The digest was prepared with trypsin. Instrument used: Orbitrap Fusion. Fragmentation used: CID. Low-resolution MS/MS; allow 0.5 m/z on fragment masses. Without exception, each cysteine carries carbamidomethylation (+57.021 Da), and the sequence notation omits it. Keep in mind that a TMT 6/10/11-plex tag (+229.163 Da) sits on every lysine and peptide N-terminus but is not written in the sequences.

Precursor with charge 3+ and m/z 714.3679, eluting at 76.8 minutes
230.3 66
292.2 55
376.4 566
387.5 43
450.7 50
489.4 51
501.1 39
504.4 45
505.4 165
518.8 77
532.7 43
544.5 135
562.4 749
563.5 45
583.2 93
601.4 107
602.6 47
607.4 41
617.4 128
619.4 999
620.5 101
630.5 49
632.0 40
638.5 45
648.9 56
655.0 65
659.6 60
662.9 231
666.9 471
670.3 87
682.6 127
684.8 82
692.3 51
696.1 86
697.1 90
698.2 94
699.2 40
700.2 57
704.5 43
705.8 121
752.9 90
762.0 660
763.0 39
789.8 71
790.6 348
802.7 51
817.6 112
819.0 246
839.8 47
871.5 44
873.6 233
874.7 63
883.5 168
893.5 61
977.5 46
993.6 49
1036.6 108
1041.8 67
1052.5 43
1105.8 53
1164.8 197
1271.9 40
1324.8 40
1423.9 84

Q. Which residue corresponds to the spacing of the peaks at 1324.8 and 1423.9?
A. That is a gap of 99.1, so it matches valine (V) (residue mass 99.1).

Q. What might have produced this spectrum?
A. SLADDAAYQCVVGGEK (confidence 0.99)

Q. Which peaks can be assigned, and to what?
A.
376.4	y(1)
505.4	y(2)
562.4	y(3)
619.4	y(4)
817.6	y(6)
977.5	y(7)
489.4	y(7)(2+)
1105.8	y(8)
670.3	y(10)(2+)
705.8	y(11)(2+)
873.6	b(7)
1036.6	b(8)
518.8	b(8)(2+)
1164.8	b(9)
583.2	b(9)(2+)
1324.8	b(10)
662.9	b(10)(2+)
1423.9	b(11)
762.0	b(12)(2+)
790.6	b(13)(2+)
819.0	b(14)(2+)
883.5	b(15)(2+)
601.4	y(4)-H2O
697.1	y(11)-H2O(2+)
752.9	b(12)-H2O(2+)
544.5	y(3)-H2O or y(8)-H2O(2+)
563.5	y(3) isotope
602.6	y(4)-H2O isotope
620.5	y(4) isotope